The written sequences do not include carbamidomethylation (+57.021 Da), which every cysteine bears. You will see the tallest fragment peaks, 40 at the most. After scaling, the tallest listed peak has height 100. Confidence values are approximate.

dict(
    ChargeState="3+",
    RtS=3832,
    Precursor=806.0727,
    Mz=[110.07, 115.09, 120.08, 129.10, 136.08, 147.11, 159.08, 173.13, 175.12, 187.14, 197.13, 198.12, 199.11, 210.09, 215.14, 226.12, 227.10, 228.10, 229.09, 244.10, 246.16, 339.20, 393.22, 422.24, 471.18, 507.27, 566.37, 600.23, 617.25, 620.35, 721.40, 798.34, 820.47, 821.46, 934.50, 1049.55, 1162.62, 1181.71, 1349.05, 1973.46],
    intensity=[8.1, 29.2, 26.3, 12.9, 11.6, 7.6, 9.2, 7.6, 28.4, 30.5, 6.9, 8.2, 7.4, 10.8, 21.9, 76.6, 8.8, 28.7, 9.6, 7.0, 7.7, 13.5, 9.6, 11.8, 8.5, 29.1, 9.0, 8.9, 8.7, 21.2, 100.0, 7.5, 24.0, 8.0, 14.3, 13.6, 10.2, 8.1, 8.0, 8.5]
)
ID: ASSAGNEPTPQITLDNVTLNFAR
P(correct): 0.99
Also possible: none found
Formula: C103H166N30O37 | Monoisotopic mass: 2415.2030 Da | Mass error: -2.8 ppm | Matched intensity: 77% | Bond coverage: 12 of 22 | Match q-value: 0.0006 | Precursor neutral mass: 2415.196 Da
Identified fragments:
| m/z | ion |
|---|---|
| 175.12 | y1 +R |
| 246.16 | y2 +A |
| 393.22 | y3 +F |
| 507.27 | y4 +N |
| 620.35 | y5 +L |
| 721.40 | y6 +T |
| 820.47 | y7 +V |
| 934.50 | y8 +N |
| 1049.55 | y9 +D |
| 1162.62 | y10 +L |
| 159.08 | b2 +AS |
| 617.25 | b7 |
| 228.10 | b3-H2O |
| 471.18 | b6-NH3 |
| 600.23 | b7-NH3 |
| 187.14 | int. IT-CO |
| 197.13 | int. IT-H2O |
| 198.12 | int. PQ-CO |
| 199.11 | int. PT |
| 215.14 | int. IT |
| 226.12 | int. PQ |
| 227.10 | int. EP |
| 244.10 | int. NE |
| 339.20 | int. PQI |
| 120.08 | Imm-F |

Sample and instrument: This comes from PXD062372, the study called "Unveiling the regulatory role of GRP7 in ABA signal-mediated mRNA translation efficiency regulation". The sample comes from Arabidopsis thaliana. The study examines how abscisic acid signalling regulates mRNA translation efficiency in Arabidopsis through the RNA-binding proteins GRP7 and GRP8. In this proteomics part, FLAG-tagged ribosomal protein eL18 was immunoprecipitated from transgenic seedlings to identify ribosome-associated proteins, with wild-type Col-0 seedlings as the negative control. The sample: material: seedlings, 3 days old; strain: Col-0; genotype: pACTIN2::FLAG-eL18y transgenic; extract: anti-FLAG immunoprecipitate; method: in-gel digest, nanoLC-MS/MS Q Exactive. Enzyme used for proteolysis: trypsin. Fragmentation by HCD.